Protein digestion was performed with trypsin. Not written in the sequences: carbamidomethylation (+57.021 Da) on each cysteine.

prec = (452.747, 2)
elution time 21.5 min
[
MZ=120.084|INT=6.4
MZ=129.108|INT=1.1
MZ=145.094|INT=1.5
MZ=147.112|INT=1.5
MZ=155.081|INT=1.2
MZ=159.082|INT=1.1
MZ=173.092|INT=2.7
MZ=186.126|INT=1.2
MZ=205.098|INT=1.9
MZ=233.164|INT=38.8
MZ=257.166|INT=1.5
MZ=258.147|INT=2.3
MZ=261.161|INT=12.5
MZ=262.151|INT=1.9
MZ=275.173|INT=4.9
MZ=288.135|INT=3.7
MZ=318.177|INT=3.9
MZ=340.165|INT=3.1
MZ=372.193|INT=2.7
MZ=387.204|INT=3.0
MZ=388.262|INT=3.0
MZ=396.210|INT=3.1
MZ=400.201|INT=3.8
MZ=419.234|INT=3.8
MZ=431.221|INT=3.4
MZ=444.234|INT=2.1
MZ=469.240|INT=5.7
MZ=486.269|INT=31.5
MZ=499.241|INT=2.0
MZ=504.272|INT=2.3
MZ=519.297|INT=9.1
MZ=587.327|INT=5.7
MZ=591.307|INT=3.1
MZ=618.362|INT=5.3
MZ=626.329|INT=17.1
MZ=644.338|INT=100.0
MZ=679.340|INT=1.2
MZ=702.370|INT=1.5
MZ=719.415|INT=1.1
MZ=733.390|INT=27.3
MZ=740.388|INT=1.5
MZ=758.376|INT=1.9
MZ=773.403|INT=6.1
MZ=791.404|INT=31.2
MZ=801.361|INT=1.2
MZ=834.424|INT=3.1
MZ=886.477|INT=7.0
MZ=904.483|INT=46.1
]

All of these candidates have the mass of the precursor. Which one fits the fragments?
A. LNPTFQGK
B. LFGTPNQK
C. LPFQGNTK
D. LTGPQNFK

B, LFGTPNQK. Matches (b and y ions) = 4 for A, 10 for B, 5 for C and 4 for D.

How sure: 99%
Peaks accounted for: y(1) 147.112 | y(2) 275.173 | y(4) 486.269 | y(6) 644.338 | y(7) 791.404 | y(7)++ 396.210 | b(2) 261.161 | b(3) 318.177 | b(4) 419.234 | b(7) 758.376 | y(2)-NH3 258.147 | y(3)-NH3 372.193 | y(4)-NH3 469.240 | y(6)-H2O 626.329 | y(7)-H2O 773.403 | y(7)-H2O++ 387.204 | a(2) 233.164 | p-NH3++ 444.234 | internal FG 205.098 | internal PNQ 340.165